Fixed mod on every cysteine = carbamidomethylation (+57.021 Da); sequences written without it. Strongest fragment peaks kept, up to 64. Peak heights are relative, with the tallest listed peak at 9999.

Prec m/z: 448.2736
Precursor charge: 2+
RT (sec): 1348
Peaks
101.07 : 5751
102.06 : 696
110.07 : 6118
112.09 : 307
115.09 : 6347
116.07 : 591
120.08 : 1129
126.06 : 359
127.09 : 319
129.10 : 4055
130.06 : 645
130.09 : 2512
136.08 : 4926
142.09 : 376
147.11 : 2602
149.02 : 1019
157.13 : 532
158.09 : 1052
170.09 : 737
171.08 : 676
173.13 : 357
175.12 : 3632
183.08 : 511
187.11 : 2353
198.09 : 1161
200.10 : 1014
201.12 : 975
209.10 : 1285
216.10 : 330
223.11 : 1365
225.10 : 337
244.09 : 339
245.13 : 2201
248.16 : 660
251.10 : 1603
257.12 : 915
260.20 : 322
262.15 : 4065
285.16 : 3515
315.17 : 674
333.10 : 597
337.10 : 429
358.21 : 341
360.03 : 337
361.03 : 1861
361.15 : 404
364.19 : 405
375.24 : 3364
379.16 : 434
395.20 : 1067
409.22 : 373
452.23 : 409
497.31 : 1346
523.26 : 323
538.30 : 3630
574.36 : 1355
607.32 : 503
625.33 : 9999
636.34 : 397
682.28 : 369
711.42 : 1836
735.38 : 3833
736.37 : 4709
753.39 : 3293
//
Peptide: IAHSLNIK
P(correct): 0.90
Intensity explained: 18% | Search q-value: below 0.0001 | Stretches of unproven order: I1-A2, L5-N6
Fragment annotation: [(147.11, "y1"), (260.20, "y2"), (574.36, "y5"), (711.42, "y6"), (409.22, "b4"), (636.34, "b6"), (129.10, "y1-H2O"), (130.09, "y1-NH3"), (157.13, "a2"), (110.07, "imm. H")]

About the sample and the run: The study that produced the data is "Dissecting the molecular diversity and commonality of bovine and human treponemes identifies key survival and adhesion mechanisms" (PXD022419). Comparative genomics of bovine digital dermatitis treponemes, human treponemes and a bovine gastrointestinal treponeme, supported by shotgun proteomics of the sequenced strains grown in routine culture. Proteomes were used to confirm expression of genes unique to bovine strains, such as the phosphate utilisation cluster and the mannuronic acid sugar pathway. The sample: material: cell pellet. The digesting enzyme was trypsin. The instrument in this experiment was Q Exactive.